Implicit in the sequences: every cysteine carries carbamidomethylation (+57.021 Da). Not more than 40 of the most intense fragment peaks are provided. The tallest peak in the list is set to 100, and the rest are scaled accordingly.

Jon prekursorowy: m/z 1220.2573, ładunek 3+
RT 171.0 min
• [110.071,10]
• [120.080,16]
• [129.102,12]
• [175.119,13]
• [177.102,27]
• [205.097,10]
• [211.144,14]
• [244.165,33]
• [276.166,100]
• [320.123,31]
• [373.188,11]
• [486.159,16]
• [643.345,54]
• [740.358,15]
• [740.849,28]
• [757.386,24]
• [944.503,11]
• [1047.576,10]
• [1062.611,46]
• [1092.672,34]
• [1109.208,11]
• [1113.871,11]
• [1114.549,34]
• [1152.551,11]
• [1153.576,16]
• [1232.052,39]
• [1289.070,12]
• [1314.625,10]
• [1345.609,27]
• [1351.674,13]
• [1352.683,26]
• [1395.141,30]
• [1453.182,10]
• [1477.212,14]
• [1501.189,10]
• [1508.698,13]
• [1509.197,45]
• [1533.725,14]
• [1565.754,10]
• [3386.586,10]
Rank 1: GFDPLLNLVLDGTIEYM(ox)RDPDDQYKLTEDTR
Conf.: highly likely
Calculated mass: 3657.7509 Da | Share of listed intensity explained: 54% | Protein: U6 snRNA-associated Sm-like protein LSm7 (LSM7, Q9UK45) | Taxon: Homo sapiens
Peak identities:
* 175.119 = y1
* 276.166 = y2
* 1153.576 = y9
* 740.849 = y12^2
* 1289.070 = y21^2
* 1345.609 = y22^2
* 1395.141 = y23^2
* 1508.698 = y25^2
* 205.097 = b2
* 320.123 = b3
* 643.345 = b6
* 757.386 = b7
* 740.358 = b7-NH3
* 177.102 = a2
* 211.144 = int. PL
* 120.080 = Imm-F
* 1509.197 = y25^2 isotope

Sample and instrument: Sample species: Homo sapiens. Sample details: method: strong cation exchange fractionation; extract: strong cation exchange peptide fraction; fraction: SCX fraction X. Proteins were digested with trypsin. The spectra were recorded with HCD fragmentation.